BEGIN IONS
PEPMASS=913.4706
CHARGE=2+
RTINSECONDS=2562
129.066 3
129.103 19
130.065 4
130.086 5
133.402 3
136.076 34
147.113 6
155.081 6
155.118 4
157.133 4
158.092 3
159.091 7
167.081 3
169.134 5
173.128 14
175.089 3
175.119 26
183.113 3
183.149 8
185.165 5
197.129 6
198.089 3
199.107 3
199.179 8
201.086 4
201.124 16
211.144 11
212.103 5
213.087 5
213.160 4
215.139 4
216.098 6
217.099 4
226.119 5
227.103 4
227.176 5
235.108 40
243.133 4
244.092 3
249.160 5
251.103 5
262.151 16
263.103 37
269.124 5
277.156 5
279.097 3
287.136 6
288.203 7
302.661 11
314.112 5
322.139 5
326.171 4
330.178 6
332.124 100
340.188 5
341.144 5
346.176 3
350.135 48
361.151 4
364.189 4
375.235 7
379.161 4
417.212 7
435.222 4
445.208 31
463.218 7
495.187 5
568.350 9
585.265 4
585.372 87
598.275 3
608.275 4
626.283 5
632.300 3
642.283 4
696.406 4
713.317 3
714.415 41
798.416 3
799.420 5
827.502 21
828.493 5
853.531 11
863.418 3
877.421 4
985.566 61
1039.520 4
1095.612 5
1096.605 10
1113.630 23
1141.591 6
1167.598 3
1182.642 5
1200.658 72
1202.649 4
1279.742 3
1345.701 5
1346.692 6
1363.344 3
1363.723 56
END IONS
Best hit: DFSIYSQASIEPLLSR
Posterior probability: 99%
PTMs: none
Elemental formula: C82H128N20O27
Error: +0.5 ppm
Bonds covered: 12 of 15
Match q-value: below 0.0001
Neutral mass: 1824.927 Da
Order taken from the database: D1-F2, A8-S9, P12-L13
Matched peaks:
m/z 175.119: y1
m/z 262.151: y2
m/z 375.235: y3
m/z 585.372: y5
m/z 714.415: y6
m/z 827.502: y7
m/z 985.566: y9
m/z 1113.630: y10
m/z 1200.658: y11
m/z 1363.723: y12
m/z 263.103: b2
m/z 350.135: b3
m/z 463.218: b4
m/z 626.283: b5
m/z 713.317: b6
m/z 158.092: y1-NH3
m/z 568.350: y5-NH3
m/z 696.406: y6-H2O
m/z 1095.612: y10-H2O
m/z 1096.605: y10-NH3
m/z 1182.642: y11-H2O
m/z 1345.701: y12-H2O
m/z 1346.692: y12-NH3
m/z 332.124: b3-H2O
m/z 445.208: b4-H2O
m/z 608.275: b5-H2O
m/z 235.108: a2
m/z 322.139: a3
m/z 435.222: a4
m/z 173.128: internal-SI-CO
m/z 183.113: internal-SI-H2O
m/z 183.149: internal-PL-CO
m/z 198.089: internal-SQ-H2O
m/z 199.107: internal-EP-CO
m/z 199.179: internal-LL-CO
m/z 201.124: internal-SI
m/z 211.144: internal-PL
m/z 215.139: internal-IE-CO
m/z 216.098: internal-SQ
m/z 227.103: internal-EP
m/z 227.176: internal-LL
m/z 243.133: internal-IE
m/z 249.160: internal-IY-CO
m/z 251.103: internal-YS
m/z 269.124: internal-SQA-H2O
m/z 277.156: internal-IY
m/z 287.136: internal-SQA
m/z 340.188: internal-IEP
m/z 346.176: internal-SIY-H2O
m/z 361.151: internal-YSQ-H2O
m/z 364.189: internal-SIY
m/z 379.161: internal-YSQ
m/z 136.076: Y immonium

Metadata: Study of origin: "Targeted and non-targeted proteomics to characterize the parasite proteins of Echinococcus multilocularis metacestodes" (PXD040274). Taxon: Echinococcus multilocularis. Digestion enzyme: trypsin. MS2 fragmentation method: HCD.